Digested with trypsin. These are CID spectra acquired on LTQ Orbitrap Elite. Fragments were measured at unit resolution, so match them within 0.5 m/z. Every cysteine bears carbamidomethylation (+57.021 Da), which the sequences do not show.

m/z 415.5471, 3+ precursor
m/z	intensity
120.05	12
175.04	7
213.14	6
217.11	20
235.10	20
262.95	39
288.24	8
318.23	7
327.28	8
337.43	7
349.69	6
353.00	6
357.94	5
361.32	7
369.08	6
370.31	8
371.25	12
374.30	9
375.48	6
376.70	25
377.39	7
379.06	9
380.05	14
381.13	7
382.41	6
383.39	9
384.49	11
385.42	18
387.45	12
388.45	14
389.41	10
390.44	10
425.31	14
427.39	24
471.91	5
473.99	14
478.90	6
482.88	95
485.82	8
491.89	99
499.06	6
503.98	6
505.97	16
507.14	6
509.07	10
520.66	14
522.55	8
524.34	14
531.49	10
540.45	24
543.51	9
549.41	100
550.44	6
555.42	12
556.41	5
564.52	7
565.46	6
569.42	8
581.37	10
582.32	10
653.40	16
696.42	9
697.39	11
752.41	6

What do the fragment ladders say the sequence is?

Precursor m/z 415.5471, charge 3+, neutral mass 1243.619 Da.

In the y series, reading runs from the C-terminus and begins at water plus a proton (19.018):
y1 175.04: +156.02 = R
y2 288.24: +113.20 = L/I
y3 425.31: +137.07 = H
y4 524.34: +99.03 = V
y5 653.40: +129.06 = E
y6 752.41: +99.01 = V
MH+ exceeds the last y ion by 492.22, corresponding to a gap, left open

Partial sequence: [492.22 Da]VEVHLR. Each L may be isoleucine.

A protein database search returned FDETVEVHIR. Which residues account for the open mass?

The gap of 492.22 is FDET, calculated 492.186.
Whole peptide: calculated 1243.620 Da, measured 1243.619.

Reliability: 0.99
Assignments:
- 549.41: y9²⁺
- 491.89: y8²⁺
- 482.88: y8-H2O²⁺
- 262.95: b2 or y4²⁺
- 376.70: y6²⁺
- 427.39: y7²⁺
- 235.10: a2
- 653.40: y5
- 425.31: y3
- 524.34: y4
- 120.05: immonium F
- 288.24: y2
- 327.28: y5²⁺
- 175.04: y1
- 752.41: y6